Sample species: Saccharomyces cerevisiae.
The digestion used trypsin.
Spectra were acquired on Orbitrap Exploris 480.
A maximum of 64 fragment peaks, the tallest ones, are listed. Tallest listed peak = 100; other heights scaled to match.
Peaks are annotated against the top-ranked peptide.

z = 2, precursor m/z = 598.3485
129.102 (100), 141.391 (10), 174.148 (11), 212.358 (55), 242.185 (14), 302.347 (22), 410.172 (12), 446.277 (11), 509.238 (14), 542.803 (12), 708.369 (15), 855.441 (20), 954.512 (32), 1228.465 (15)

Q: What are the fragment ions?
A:
ion	m/z
y3 +WIK	446.28
y5 +FD	708.37
y6 +F	855.44
y7 +V	954.51
b2 +LK	242.19
y1-H2O	129.10
internal FFD	410.17
internal VFFD	509.24

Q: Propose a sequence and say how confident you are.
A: {"LKVFFDWIK": 0.99}